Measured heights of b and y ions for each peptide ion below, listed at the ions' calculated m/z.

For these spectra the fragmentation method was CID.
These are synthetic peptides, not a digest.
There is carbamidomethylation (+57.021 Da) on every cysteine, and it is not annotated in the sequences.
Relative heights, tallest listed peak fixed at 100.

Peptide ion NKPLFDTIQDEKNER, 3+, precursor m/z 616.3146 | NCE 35
243.145	2	b2
566.783	3	y9 2+
697.831	3	y11 2+
754.373	2	y12 2+
790.369	1	y6
802.899	100	y13 2+
836.912	1	b14 2+
918.428	1	y7

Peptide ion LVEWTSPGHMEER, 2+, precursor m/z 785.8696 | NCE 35
304.162	10	y2
342.202	7	b3
428.193	3	y7 2+
433.204	6	y3
471.709	4	y8 2+
504.251	2	b9 2+
522.232	4	y9 2+
528.282	6	b4
564.245	12	y4
569.771	2	b10 2+
615.272	32	y10 2+
629.329	8	b5
679.793	65	y11 2+
698.814	12	b12 2+
701.304	7	y5
716.361	7	b6
729.328	9	y12 2+
758.325	12	y6
855.378	100	y7
870.436	1	b8
942.410	66	y8
1007.495	9	b9
1043.458	49	y9
1138.535	5	b10
1229.537	15	y10
1267.578	11	b11
1358.579	7	y11
1396.620	4	b12

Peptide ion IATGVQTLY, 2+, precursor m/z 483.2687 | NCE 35
182.081	58	y1
295.165	3	y2
343.198	7	b4
396.213	8	y3
442.266	19	b5
524.271	23	y4
570.325	11	b6
623.340	7	y5
671.372	3	b7
680.361	3	y6
784.456	100	b8

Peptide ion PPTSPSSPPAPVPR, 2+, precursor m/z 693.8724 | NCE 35
272.172	7	y2
296.160	3	b3
367.221	8	y7 2+
371.240	4	y3
383.193	9	b4
410.737	1	y8 2+
468.293	100	y4
502.780	5	y10 2+
539.330	5	y5
546.296	5	y11 2+
567.277	3	b6
596.820	2	y12 2+
636.383	18	y6
645.346	29	y13 2+
654.309	7	b7
733.436	47	y7
820.468	12	y8
907.500	8	y9
919.452	25	b10
1004.552	54	y10
1091.584	18	y11
1115.573	8	b12
1192.632	13	y12
1212.626	6	b13
1289.685	6	y13

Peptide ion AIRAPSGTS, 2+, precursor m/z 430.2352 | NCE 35
185.128	7	b2
207.098	7	y2
264.119	2	y3
338.175	7	y7 2+
341.230	9	b3
351.151	9	y4
377.714	97	b8 2+
394.717	1	y8 2+
412.267	100	b4
448.204	7	y5
519.241	7	y6
596.352	5	b6
653.373	10	b7
675.342	17	y7
754.421	13	b8

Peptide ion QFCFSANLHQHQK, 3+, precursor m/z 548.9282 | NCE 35
275.171	2	y2
276.134	4	b2
339.178	2	y5 2+
395.720	2	y6 2+
436.165	1	b3
452.741	7	y7 2+
488.260	28	y8 2+
531.776	100	y9 2+
540.289	16	y4
605.310	54	y10 2+
617.277	1	b10 2+
677.348	9	y5
685.325	45	y11 2+
741.302	4	b6
749.836	5	b12 2+
758.859	2	y12 2+

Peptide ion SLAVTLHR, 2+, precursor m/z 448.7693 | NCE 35
175.119	14	y1
201.123	39	b2
263.658	6	y4 2+
272.160	51	b3
312.178	17	y2
313.193	12	y5 2+
348.711	86	y6 2+
361.713	1	b7 2+
371.229	12	b4
405.253	9	y7 2+
425.262	27	y3
472.277	3	b5
526.310	100	y4
585.361	3	b6
625.378	46	y5
696.415	78	y6
722.420	9	b7

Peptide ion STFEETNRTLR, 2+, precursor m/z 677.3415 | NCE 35
288.203	17	y2
330.201	4	y5 2+
336.155	4	b3
380.725	60	y6 2+
389.251	38	y3
445.246	100	y7 2+
465.198	9	b4
483.220	2	b8 2+
509.767	13	y8 2+
545.352	6	y4
583.302	40	y9 2+
594.241	6	b5
633.826	17	y10 2+
659.395	25	y5
695.288	2	b6
760.442	13	y6
889.485	4	y7
965.432	25	b8
1018.528	4	y8
1066.480	19	b9
1179.564	68	b10

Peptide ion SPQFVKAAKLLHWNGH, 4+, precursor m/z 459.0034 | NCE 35
156.077	9	y1
185.092	7	b2
213.098	2	y2
257.114	2	y4 2+
313.151	2	b3
325.643	7	y5 2+
327.141	5	y3
359.198	5	y9 3+
379.713	2	b7 2+
382.185	5	y6 2+
382.877	23	y10 3+
395.245	5	b11 3+
415.232	7	b8 2+
425.575	23	y11 3+
438.727	5	y7 2+
440.931	43	b12 3+
502.775	7	y8 2+
502.958	9	b13 3+
507.621	66	y13 3+
513.220	20	y4
535.821	14	b10 2+
538.293	7	y9 2+
540.972	14	b14 3+
550.307	68	y14 3+
559.287	9	b5
559.979	25	b15 3+
573.812	55	y10 2+
582.658	100	y15 3+
592.364	5	b11 2+
637.859	9	y11 2+
650.279	5	y5
660.893	9	b12 2+
687.382	5	b6